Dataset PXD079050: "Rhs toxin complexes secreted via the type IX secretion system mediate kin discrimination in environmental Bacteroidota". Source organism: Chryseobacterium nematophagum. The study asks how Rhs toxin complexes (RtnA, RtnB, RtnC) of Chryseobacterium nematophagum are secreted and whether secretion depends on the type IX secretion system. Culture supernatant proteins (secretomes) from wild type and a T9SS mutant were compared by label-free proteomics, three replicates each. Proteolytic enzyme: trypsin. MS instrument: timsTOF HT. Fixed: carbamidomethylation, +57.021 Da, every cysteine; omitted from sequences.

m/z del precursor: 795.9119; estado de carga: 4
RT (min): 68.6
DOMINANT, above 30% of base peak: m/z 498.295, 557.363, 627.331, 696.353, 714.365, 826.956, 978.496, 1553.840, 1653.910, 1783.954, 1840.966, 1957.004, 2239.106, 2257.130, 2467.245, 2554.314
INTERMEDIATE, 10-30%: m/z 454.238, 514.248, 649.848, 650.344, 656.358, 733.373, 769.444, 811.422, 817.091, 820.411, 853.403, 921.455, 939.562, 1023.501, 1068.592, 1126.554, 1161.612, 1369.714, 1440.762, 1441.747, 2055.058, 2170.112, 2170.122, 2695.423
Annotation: 557.36 [y5]; 1161.61 [y11]; 649.85 [y12^2]; 1369.71 [y13]; 1440.76 [y14]; 1553.84 [y15]; 826.96 [y16^2]; 1783.95 [y17]; 1840.97 [y18]; 978.50 [y19^2]; 2055.06 [y20]; 2170.11 [y21]; 2257.13 [y22]; 2467.25 [y24]; 2554.31 [y25]; 498.30 [b5]; 627.33 [b6]; 714.37 [b7]; 811.42 [b8]; 1126.55 [b11]; 2239.11 [y22-18]; 696.35 [b7-18]; 650.34 [y12^2 13C]
First choice: LAEALESPISDVDGMVIAAHSDTGMLPLLSK
Probability correct: 99%
Mods: none | Chemical formula: C138H230N34O47S2 | Monoisotopic mass: 3179.6094 Da | Precursor error: +2.9 ppm | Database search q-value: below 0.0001 | Protein match: Malate dehydrogenase (D1631_07460, A0A3M7LBH1) | Residues: 156-186 | Species: Chryseobacterium nematophagum | Neutral mass: 3179.618 Da | Stretches of unproven order: L1-L5, S21-L26, P27-K31